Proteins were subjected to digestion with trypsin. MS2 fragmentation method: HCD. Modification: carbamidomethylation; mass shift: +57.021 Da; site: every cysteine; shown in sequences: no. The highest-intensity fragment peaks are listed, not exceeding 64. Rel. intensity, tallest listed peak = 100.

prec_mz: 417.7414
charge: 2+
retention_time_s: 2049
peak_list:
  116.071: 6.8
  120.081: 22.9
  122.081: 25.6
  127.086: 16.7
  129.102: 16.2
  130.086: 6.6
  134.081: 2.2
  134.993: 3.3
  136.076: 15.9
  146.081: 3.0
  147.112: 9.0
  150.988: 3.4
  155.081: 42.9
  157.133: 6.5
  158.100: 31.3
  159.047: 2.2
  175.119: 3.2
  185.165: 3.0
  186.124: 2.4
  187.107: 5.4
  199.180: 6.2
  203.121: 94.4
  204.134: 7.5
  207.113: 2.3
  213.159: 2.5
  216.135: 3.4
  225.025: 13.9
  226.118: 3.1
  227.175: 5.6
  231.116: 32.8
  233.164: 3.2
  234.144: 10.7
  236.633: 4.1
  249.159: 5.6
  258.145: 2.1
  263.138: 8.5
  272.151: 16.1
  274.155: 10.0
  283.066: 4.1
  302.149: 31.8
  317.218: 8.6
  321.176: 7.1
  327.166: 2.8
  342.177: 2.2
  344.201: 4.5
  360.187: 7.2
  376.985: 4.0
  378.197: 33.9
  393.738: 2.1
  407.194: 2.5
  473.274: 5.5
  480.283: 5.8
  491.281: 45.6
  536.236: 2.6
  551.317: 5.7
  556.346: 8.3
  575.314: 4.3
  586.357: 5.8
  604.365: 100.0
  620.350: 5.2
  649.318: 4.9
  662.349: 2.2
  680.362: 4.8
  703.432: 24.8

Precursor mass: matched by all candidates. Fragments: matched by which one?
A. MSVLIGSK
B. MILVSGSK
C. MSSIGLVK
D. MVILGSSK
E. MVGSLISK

The answer is MVILGSSK, option D. The b and y ions that match come to 3 for A, 4 for B, 2 for C, 9 for D and 5 for E.

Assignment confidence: firm, 99%
Identified fragments:
129.10 y1-H2O
130.09 y1-NH3
147.11 y1
185.17 int(VI-CO)
199.18 int(IL-CO)
203.12 a2
213.16 int(VI)
216.14 y2-H2O
227.18 int(IL)
231.12 b2
234.14 y2
258.15 int(LGS)
321.18 y3
344.20 b3
360.19 y4-H2O
378.20 y4
473.27 y5-H2O
491.28 y5
586.36 y6-H2O
604.37 y6
703.43 y7